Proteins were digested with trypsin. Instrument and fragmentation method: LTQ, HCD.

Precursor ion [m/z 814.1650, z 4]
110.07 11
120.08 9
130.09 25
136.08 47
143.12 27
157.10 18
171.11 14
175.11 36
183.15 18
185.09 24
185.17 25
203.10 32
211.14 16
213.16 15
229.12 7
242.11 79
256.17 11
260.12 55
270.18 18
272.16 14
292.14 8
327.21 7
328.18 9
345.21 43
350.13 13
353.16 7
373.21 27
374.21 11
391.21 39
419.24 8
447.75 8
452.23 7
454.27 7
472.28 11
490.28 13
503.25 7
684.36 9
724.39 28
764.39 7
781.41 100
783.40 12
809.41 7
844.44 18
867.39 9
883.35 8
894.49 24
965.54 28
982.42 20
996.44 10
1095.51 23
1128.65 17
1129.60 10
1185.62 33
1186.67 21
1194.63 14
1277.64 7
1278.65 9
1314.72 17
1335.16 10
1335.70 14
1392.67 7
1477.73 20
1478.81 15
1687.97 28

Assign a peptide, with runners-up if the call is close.
TTGIVLDSGDGVTHNVPIYEGYALPH[Carbamidomethyl]AIMR (prob. 90%)

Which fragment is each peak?
781.41  y_6
242.11  b_3-H2O
260.12  b_3
136.08  Imm-Y
345.21  a_4
391.21  y_6++
175.11  a_2
1185.62  y_10
203.10  b_2
965.54  y_8
143.12  GI-CO internal
373.21  b_4
185.17  IV-CO internal
894.49  y_7
185.09  b_2-H2O
1477.73  y_12
844.44  b_9
270.18  GIV internal
157.10  GV internal
183.15  PI-CO internal
211.14  PI internal
213.16  IV internal
272.16  TGI internal
171.11  GI internal
350.13  YEG internal
490.28  y_4
374.21  PIY internal
110.07  Imm-H
472.28  b_5
684.36  y_5
328.18  VLD internal
447.75  y_7++
419.24  y_3
292.14  PH[Carbamidomethyl] internal
503.25  PIYE internal
452.23  VTHN internal
454.27  b_5-H2O
764.39  y_6-NH3
229.12  LD internal
1277.64  y_23++
353.16  THN internal

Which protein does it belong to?
Actin, alpha skeletal muscle (ACTA1, P68133), residues 150 to 179; it is shared, with other genes numbering 3.